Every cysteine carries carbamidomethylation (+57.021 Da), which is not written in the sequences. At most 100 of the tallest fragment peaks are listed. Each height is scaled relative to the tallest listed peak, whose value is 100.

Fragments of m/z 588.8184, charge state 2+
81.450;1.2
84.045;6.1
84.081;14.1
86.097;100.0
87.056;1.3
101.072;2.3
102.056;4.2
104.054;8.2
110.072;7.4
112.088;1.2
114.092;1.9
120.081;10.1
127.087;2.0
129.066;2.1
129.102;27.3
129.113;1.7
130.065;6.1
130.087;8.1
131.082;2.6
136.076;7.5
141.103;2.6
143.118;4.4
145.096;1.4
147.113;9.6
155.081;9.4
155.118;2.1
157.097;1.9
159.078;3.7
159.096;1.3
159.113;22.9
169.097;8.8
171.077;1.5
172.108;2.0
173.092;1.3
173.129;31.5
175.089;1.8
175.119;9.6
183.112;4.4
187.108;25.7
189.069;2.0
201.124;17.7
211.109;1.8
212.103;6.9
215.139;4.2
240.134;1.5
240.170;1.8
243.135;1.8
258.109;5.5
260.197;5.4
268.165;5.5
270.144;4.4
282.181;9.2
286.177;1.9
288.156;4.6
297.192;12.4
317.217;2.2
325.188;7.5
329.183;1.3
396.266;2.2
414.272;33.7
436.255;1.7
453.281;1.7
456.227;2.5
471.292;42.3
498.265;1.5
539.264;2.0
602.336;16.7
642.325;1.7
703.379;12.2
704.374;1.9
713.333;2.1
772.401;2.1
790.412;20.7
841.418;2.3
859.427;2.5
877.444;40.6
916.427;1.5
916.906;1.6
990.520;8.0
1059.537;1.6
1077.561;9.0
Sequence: VSLSSTMGPGLK (prob. 99%)
Mods: none | Monoisotopic mass: 1175.6220 Da | Precursor error: +0.2 ppm | Explained intensity: 79% | Bonds covered: 11 of 11 | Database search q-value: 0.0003 | From protein: Large ribosomal subunit protein uL1 (rplA, A0A1I7ND19) | Residues: 226-237 | Precursor neutral mass: 1175.622 Da | Stretches of unproven order: none
Labelled peaks: [(147.11, "y1 +K"), (260.20, "y2 +L"), (317.22, "y3 +G"), (414.27, "y4 +P"), (471.29, "y5 +G"), (602.34, "y6 +M"), (703.38, "y7 +T"), (790.41, "y8 +S"), (877.44, "y9 +S"), (990.52, "y10 +L"), (1077.56, "y11 +S"), (187.11, "b2 +VS"), (129.10, "y1-18"), (130.09, "y1-17"), (772.40, "y8-18"), (859.43, "y9-18"), (1059.54, "y11-18"), (169.10, "b2-18"), (282.18, "b3-18"), (159.11, "a2"), (127.09, "int(GP-28)"), (155.08, "int(GP)"), (173.13, "int(SL-28)"), (183.11, "int(SL-18)"), (189.07, "int(MG)"), (201.12, "int(SL)"), (212.10, "int(GPG)"), (268.17, "int(PGL)"), (270.14, "int(SLS-18)"), (288.16, "int(SLS)"), (325.19, "int(GPGL)"), (84.08, "Imm-K-17"), (86.10, "Imm-L/I"), (104.05, "Imm-M")]

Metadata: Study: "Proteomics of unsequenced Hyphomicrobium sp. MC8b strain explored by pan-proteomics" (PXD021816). Organism(s): Hyphomicrobium sp. MC8b. Sample details: strain: MC8b; material: cells; medium: mineral minimal medium; time: exponential phase; genome: PRJEB40967. Proteolytic enzyme: trypsin. Mass spectrometer: Q Exactive HF.